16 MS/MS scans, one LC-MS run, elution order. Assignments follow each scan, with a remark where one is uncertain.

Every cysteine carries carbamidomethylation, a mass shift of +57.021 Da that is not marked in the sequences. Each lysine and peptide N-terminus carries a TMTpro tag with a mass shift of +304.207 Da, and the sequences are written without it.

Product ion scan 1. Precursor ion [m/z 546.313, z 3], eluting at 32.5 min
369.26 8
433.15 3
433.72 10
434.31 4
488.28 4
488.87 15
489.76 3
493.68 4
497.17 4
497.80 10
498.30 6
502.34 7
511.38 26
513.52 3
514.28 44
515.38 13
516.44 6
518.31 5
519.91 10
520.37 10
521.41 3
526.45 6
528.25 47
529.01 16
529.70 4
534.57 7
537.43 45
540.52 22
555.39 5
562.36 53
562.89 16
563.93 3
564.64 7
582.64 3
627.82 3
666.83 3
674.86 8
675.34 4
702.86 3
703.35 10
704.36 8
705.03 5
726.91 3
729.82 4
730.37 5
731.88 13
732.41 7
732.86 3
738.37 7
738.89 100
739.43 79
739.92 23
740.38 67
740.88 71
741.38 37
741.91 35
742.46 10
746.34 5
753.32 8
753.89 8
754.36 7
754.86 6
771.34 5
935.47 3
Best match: KEQEPQGGR
Probability correct: 99%
PTMs: only the fixed ones
Marked peaks: 369.26 = b1++, 433.72 = b2++, 497.80 = b3++, 514.28 = y5+, 515.38 = y5+ isotope, 540.52 = parent-H2O+++, 562.36 = b4++, 703.35 = b7++, 731.88 = b8++, 753.32 = y7-H2O+, 771.34 = y7+

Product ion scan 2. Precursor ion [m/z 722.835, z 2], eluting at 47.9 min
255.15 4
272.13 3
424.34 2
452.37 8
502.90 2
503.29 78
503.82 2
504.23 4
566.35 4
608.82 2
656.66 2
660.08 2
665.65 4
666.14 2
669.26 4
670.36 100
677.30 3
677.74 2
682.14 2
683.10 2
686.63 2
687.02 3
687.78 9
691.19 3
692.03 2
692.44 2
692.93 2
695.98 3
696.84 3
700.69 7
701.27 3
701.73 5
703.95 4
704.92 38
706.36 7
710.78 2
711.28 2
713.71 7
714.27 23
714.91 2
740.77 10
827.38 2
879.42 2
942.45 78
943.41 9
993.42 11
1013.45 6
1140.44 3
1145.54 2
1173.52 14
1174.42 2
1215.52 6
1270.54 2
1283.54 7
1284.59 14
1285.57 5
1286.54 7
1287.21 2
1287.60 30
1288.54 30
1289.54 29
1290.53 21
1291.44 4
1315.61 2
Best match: FNCTDACPR
Probability correct: 99%
PTMs: only the fixed ones
Marked peaks: 255.15 = y2-NH3+, 272.13 = y2+, 424.34 = a1+, 452.37 = b1+, 503.29 = y4+, 566.35 = b2+, 701.27 = y6-H2O+, 827.38 = b4+, 879.42 = y7+, 942.45 = b5+, 943.41 = b5+ isotope, 993.42 = y8+, 1013.45 = b6+, 1145.54 = a7+, 1173.52 = b7+, 1174.42 = b7+ isotope, 1270.54 = b8+

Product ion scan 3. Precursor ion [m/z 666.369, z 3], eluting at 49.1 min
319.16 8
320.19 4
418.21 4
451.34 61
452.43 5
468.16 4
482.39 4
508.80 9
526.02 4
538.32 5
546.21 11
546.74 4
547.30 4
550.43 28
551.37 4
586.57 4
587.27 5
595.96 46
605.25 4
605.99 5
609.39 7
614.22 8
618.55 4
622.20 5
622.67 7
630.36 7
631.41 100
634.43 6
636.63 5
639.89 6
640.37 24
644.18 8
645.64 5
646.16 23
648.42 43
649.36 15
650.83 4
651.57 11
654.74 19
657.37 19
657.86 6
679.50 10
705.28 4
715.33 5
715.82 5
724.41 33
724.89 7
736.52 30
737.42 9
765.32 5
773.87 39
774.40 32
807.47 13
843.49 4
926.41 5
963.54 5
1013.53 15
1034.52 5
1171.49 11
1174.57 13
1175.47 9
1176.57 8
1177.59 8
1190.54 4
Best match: GGQSANGSAGVAGQ[+0.9840]VK
Probability correct: 98%
PTMs: deamidation on Q14
Marked peaks: 451.34 = y1+, 452.43 = y1+ isotope, 508.80 = b9-H2O++ or y8-H2O++, 546.21 = b10++, 550.43 = y2+, 551.37 = y2+ isotope, 595.96 = b11++, 631.41 = b12++, 634.43 = b4+, 650.83 = b13-H2O++, 679.50 = y3+, 724.41 = b14++, 736.52 = y4+, 737.42 = y4+ isotope, 773.87 = b15++, 807.47 = y5+, 1034.52 = b9+

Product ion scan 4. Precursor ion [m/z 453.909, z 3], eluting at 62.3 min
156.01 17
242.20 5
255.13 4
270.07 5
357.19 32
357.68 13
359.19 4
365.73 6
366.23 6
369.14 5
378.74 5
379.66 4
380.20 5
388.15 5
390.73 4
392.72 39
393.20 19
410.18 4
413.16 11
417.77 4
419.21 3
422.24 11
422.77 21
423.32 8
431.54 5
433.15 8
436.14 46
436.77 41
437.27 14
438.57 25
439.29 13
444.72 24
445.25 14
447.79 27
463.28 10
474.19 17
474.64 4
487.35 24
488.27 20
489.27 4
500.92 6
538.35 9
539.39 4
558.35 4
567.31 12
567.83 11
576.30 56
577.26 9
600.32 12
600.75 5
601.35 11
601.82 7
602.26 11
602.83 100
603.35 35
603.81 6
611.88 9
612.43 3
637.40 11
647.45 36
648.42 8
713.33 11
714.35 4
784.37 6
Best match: SALAHYWAH
Probability correct: 99%
PTMs: only the fixed ones
Marked peaks: 156.01 = y1+, 357.19 = y5++, 392.72 = y6++ or b5++, 413.16 = y3+, 445.25 = b2-H2O+, 463.28 = b2+, 474.19 = b6++, 567.31 = b7++, 576.30 = y4+ or b3+, 602.83 = b8++, 647.45 = b4+, 648.42 = b4+ isotope, 713.33 = y5+, 714.35 = y5+ isotope

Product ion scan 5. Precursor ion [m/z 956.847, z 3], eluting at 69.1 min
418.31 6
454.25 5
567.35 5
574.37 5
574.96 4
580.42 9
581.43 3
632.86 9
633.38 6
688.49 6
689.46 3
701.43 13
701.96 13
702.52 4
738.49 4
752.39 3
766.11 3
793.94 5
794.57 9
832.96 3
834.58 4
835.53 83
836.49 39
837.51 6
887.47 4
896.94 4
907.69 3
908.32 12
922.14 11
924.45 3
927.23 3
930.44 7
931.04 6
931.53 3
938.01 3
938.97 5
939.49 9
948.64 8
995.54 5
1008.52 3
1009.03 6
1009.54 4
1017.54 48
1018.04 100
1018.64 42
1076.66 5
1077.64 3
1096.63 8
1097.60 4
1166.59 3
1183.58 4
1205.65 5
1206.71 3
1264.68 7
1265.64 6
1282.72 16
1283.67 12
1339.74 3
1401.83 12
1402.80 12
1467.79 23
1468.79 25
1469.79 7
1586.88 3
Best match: QGVGDYATSVGQPVEQLPSAKE
Probability correct: 99%
PTMs: only the fixed ones
Marked peaks: 418.31 = y5++, 580.42 = y2+, 581.43 = y2+ isotope, 701.43 = y10++, 738.49 = y4+, 793.94 = y12++, 835.53 = y5+, 836.49 = y5+ isotope, 896.94 = b15++, 924.45 = b6+, 948.64 = y6+, 995.54 = b7+, 1008.52 = b17-H2O++, 1017.54 = b17++, 1076.66 = y7+, 1077.64 = y7+ isotope, 1096.63 = b8+, 1097.60 = b8+ isotope, 1166.59 = b9-NH3+, 1183.58 = b9+, 1205.65 = y8+, 1206.71 = y8+ isotope, 1264.68 = b10-H2O+, 1282.72 = b10+, 1283.67 = b10+ isotope, 1339.74 = b11+, 1401.83 = y10+, 1402.80 = y10+ isotope, 1467.79 = b12+, 1468.79 = b12+ isotope, 1586.88 = y12+

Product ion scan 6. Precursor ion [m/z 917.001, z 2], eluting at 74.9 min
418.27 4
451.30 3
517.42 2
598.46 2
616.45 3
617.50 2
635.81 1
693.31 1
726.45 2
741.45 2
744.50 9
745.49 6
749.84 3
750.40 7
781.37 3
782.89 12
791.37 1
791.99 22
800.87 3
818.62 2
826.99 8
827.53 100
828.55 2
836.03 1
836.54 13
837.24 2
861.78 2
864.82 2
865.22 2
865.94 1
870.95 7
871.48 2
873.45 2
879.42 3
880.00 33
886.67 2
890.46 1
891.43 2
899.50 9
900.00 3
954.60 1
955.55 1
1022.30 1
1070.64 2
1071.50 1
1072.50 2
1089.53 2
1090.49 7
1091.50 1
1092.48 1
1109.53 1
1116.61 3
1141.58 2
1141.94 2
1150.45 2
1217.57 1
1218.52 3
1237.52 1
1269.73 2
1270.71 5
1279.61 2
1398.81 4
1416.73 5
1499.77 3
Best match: IVVQPLDAEQTTASG
Probability correct: 90%
PTMs: only the fixed ones
Marked peaks: 598.46 = b3-H2O+, 616.45 = b3+, 726.45 = b4-H2O+, 744.50 = b4+, 879.42 = y9+, 1072.50 = y11-NH3+, 1089.53 = y11+, 1269.73 = b9+, 1398.81 = y14-NH3+

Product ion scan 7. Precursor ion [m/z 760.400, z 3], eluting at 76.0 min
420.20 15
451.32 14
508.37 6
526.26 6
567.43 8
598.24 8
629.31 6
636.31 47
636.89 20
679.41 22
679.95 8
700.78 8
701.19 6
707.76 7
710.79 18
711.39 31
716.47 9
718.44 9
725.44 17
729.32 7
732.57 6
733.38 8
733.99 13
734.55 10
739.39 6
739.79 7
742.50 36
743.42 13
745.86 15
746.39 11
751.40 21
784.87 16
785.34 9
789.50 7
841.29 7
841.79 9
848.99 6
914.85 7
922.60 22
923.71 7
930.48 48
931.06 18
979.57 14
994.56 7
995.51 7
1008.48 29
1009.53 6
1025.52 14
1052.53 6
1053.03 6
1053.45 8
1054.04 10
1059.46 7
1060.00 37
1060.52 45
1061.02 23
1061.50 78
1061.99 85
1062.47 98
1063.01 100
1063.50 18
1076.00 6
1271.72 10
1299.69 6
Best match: DYGAPAEPTEPNLFK with a sodium ion in place of a proton (+21.982 Da) (unlocalised)
Probability correct: 90%
Marked peaks: 420.20 = b1+, 451.32 = y1+, 598.24 = y2+, 636.31 = y8++, 679.41 = b10++, 700.78 = y9++, 711.39 = b4+ or y3+, 784.87 = y11++ or b12++, 841.79 = b13++, 848.99 = y13++, 914.85 = b14++, 922.60 = y5+, 923.71 = y5+ isotope, 930.48 = y14++, 1008.48 = b7+, 1009.53 = b7+ isotope, 1271.72 = y8+

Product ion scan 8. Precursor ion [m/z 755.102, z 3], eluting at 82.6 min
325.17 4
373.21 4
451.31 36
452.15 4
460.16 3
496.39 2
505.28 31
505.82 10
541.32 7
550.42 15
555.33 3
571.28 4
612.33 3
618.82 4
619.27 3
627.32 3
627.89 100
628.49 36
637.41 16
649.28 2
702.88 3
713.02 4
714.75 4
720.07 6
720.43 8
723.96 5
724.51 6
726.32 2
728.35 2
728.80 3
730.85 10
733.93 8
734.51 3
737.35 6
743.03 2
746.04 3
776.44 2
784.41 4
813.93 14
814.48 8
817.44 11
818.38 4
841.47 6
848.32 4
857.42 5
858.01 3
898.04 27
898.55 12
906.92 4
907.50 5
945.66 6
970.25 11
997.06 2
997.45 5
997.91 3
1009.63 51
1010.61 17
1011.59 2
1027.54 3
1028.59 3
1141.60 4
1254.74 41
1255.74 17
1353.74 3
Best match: PQTGEPINIPAGFSVK
Probability correct: 99%
PTMs: only the fixed ones
Marked peaks: 451.31 = y1+, 452.15 = y1+ isotope, 505.28 = y7++, 550.42 = y2+, 571.28 = b8++, 627.89 = b9++, 637.41 = y3+, 702.88 = b11-H2O++, 723.96 = y11++, 784.41 = y4+, 813.93 = b13++, 817.44 = b5+, 818.38 = b5+ isotope, 841.47 = y5+, 857.42 = b14++, 898.04 = b15-H2O++, 1009.63 = y7+, 1010.61 = y7+ isotope, 1027.54 = b7+, 1141.60 = b8+, 1254.74 = b9+, 1255.74 = b9+ isotope

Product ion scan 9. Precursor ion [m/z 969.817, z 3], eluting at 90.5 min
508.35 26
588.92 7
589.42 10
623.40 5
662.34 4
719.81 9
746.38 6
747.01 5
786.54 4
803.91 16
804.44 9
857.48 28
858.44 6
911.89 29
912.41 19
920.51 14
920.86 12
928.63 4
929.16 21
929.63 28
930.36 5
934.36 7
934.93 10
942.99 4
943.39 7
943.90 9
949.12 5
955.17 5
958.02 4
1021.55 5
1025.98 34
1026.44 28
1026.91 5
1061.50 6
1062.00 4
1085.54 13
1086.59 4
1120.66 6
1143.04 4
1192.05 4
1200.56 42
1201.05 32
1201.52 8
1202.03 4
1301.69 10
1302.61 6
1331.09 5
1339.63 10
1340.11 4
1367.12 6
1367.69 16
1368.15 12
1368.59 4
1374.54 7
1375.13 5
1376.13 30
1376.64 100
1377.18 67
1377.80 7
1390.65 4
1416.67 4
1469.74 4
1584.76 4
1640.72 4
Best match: SLTSSIQVFSDDTDLDAYDGK with a sodium ion in place of a proton (+21.982 Da); the site is not settled
Probability correct: 90%
Marked peaks: 508.35 = y2+, 623.40 = y3+, 719.81 = y10++, 786.54 = y4+, 803.91 = b12++, 857.48 = y5+, 858.44 = y5+ isotope, 911.89 = b14++, 934.93 = y14-H2O++, 943.90 = y14++, 1021.55 = b7+, 1025.98 = b16++, 1061.50 = b17++, 1085.54 = y7+, 1086.59 = y7+ isotope, 1120.66 = b8+, 1201.05 = b19++, 1301.69 = y9+, 1302.61 = y9+ isotope, 1469.74 = b11+, 1640.72 = y12+

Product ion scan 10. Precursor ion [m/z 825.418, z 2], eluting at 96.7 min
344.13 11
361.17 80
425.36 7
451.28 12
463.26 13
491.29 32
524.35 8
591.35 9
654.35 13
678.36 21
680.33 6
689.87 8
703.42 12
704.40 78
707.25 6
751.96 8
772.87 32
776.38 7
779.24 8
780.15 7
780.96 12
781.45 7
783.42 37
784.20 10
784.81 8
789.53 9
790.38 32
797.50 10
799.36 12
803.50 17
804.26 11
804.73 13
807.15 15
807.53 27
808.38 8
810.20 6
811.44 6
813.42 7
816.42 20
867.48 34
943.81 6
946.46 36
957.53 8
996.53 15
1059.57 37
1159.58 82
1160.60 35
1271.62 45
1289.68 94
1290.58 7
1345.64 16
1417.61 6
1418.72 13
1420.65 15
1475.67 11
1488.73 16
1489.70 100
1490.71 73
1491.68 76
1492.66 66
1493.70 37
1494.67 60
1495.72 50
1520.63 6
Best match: WYEYITEWR
Probability correct: 99%
PTMs: only the fixed ones
Marked peaks: 361.17 = y2+, 425.36 = y6-H2O++, 463.26 = a1+, 491.29 = b1+, 591.35 = y4+, 654.35 = b2+, 704.40 = y5+, 783.42 = b3+, 816.42 = parent-H2O++, 867.48 = y6+, 946.46 = b4+, 996.53 = y7+, 1059.57 = b5+, 1159.58 = y8+, 1271.62 = b7-H2O+, 1289.68 = b7+, 1290.58 = b7+ isotope, 1475.67 = b8+

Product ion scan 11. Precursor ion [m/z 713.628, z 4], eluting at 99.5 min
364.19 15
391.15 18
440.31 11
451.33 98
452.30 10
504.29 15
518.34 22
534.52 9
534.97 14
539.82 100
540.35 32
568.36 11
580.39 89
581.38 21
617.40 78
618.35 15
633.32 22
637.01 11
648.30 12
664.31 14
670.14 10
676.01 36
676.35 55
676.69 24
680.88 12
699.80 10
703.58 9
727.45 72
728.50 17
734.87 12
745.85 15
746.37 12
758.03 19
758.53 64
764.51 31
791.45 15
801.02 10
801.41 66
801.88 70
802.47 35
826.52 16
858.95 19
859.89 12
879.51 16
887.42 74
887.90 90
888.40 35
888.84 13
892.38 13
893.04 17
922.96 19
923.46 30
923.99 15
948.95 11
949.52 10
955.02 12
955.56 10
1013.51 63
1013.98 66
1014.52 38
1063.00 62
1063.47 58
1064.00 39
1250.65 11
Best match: unassigned

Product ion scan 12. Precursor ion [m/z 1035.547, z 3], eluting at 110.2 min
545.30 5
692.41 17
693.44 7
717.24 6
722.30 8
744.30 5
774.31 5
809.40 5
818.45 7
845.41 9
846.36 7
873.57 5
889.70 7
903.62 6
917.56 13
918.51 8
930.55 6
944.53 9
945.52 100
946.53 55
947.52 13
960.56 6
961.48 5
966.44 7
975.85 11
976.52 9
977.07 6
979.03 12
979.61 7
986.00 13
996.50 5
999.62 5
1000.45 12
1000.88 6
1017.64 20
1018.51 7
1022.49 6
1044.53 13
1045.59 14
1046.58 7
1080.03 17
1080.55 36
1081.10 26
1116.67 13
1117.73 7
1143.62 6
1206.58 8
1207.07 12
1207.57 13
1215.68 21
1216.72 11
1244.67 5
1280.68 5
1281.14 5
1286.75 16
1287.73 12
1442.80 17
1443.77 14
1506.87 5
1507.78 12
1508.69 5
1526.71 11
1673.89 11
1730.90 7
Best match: LDADVVGAAVAGVCQEAEVPGVFAWLR at M+1
Probability correct: 99%
PTMs: only the fixed ones
Marked peaks: 545.30 = y4+, 692.41 = y5+, 693.44 = y5+ isotope, 818.45 = b5+, 917.56 = b6+, 918.51 = b6+ isotope, 930.55 = b16++, 945.52 = y8+, 946.53 = y8+ isotope, 986.00 = y18-NH3++ or y18-H2O++, 1017.64 = a8+, 1044.53 = y9+, 1045.59 = b8+, 1046.58 = b8+ isotope, 1080.03 = b19++, 1116.67 = b9+, 1117.73 = b9+ isotope, 1143.62 = y22++, 1207.07 = b22++, 1215.68 = b10+, 1216.72 = b10+ isotope, 1244.67 = y11+, 1286.75 = b11+, 1287.73 = b11+ isotope, 1442.80 = b13+, 1443.77 = b13+ isotope, 1730.90 = b15+

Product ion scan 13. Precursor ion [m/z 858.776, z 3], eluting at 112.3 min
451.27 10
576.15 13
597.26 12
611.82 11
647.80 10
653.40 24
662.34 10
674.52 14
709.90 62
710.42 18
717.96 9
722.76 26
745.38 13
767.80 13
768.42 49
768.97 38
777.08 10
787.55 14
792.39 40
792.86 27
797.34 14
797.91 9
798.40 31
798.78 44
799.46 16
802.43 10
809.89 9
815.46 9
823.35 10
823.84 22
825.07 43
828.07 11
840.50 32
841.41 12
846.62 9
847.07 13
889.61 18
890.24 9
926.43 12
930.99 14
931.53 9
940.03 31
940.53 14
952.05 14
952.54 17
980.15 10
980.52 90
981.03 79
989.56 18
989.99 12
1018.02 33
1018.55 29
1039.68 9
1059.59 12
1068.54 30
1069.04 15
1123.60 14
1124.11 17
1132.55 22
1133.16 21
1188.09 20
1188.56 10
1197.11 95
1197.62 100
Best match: AAQVGCM[+15.9949]LATLVIETVGTQEY
Probability correct: 90%
PTMs: oxidation on M7
Marked peaks: 597.26 = y5+, 662.34 = b10++, 674.52 = b4+, 709.90 = b11-H2O++, 768.42 = b12++, 797.34 = y7+, 825.07 = b13++, 889.61 = b14++, 926.43 = y8+, 940.03 = b15++, 980.52 = b16-H2O++, 989.56 = b16++, 1018.02 = b17++, 1039.68 = y9+, 1068.54 = b18++, 1123.60 = b19-H2O++ or a8+, 1132.55 = b19++, 1197.62 = b20++

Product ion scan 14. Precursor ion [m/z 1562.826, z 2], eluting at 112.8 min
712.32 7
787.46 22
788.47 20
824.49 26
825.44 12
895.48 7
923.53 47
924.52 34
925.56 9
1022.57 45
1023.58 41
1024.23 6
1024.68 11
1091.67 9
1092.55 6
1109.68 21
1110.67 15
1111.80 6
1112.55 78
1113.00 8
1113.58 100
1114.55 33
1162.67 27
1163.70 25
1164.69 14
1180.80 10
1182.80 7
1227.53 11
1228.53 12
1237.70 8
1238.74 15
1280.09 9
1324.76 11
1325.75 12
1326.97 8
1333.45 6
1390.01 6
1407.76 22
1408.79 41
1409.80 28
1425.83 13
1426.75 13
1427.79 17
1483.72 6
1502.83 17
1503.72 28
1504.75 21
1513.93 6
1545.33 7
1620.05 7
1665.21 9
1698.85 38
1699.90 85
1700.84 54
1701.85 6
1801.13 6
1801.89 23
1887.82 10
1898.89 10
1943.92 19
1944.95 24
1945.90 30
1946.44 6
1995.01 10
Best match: VFCLVVSAGSTPVGAFDPIDELADIAR at M+1
Probability correct: 90%
PTMs: only the fixed ones
Marked peaks: 787.46 = y7+, 824.49 = b4+, 825.44 = b4+ isotope, 895.48 = a5+, 923.53 = b5+, 924.52 = b5+ isotope, 1022.57 = b6+, 1091.67 = b7-H2O+, 1092.55 = b7-H2O+ isotope, 1109.68 = b7+, 1110.67 = b7+ isotope, 1112.55 = y10+, 1162.67 = b8-H2O+, 1163.70 = b8-H2O+ isotope, 1180.80 = b8+, 1227.53 = y11+, 1237.70 = b9+, 1324.76 = b10+, 1407.76 = b11-H2O+, 1425.83 = b11+, 1426.75 = b11+ isotope, 1427.79 = y13-H2O+, 1502.83 = y14+, 1698.85 = y16+, 1943.92 = y19+, 1944.95 = y19+ isotope

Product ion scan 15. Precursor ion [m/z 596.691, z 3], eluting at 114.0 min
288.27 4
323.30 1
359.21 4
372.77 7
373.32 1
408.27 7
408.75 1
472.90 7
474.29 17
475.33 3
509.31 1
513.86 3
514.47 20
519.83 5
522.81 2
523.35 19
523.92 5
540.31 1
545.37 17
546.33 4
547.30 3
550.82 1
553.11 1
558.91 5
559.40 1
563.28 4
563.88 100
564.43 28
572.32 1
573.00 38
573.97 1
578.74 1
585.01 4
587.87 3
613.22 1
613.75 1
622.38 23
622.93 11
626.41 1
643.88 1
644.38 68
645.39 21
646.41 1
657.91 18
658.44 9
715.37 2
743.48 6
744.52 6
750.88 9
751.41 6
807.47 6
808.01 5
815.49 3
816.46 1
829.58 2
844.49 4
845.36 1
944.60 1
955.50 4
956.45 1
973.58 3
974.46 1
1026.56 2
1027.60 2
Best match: LINVAETVVADALR
Probability correct: 99%
PTMs: only the fixed ones
Marked peaks: 288.27 = y2+, 359.21 = y3+, 474.29 = y4+, 475.33 = y4+ isotope, 514.47 = b7-H2O++ or y10-NH3++, 545.37 = y5+, 546.33 = y5+ isotope, 573.00 = b8++, 622.38 = b9++, 644.38 = y6+, 657.91 = b10++, 715.37 = b11++, 743.48 = y7+, 744.52 = b4+, 750.88 = b12++, 807.47 = b13++, 815.49 = b5+, 816.46 = b5+ isotope, 844.49 = y8+, 845.36 = y8+ isotope, 955.50 = y9-H2O+, 956.45 = y9-H2O+ isotope, 973.58 = y9+, 974.46 = y9+ isotope

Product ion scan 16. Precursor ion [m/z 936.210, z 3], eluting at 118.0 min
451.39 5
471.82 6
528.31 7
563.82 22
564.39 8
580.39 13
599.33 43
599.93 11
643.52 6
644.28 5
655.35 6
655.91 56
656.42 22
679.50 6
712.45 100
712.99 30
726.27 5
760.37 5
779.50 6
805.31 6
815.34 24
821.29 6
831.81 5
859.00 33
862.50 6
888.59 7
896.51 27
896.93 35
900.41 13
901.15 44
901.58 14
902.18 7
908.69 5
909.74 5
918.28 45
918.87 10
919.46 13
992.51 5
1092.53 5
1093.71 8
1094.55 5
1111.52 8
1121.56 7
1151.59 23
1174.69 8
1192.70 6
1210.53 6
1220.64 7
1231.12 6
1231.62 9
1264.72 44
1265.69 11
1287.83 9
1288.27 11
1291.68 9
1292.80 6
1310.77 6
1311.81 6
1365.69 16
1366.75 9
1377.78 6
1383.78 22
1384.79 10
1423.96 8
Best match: APVAIDALAALLPAALEEDQALLLT
Probability correct: 60%
Marked peaks: 563.82 = b9++ or y10-H2O++, 643.52 = b4+, 655.91 = b11++, 712.45 = b12++, 888.59 = b16++, 1174.69 = b21++, 1231.62 = b22++, 1287.83 = b23++, 1310.77 = b11+, 1311.81 = b11+ isotope, 1365.69 = y13-H2O+, 1366.75 = y13-H2O+ isotope, 1383.78 = y13+, 1384.79 = y13+ isotope, 1423.96 = b12+

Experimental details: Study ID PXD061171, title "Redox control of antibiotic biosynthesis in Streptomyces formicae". Sample organism: Streptomyces formicae. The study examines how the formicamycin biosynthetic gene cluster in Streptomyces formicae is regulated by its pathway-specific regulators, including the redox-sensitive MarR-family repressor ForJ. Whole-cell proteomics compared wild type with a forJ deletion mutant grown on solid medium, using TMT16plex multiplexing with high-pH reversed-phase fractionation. Sample details: material: whole-cell biomass; medium: SFM agar; time: 5 days growth. Protein cleavage by trypsin. Recorded with CID fragmentation (instrument: Orbitrap Eclipse). Fragment masses are of low resolution, good to about 0.5 m/z.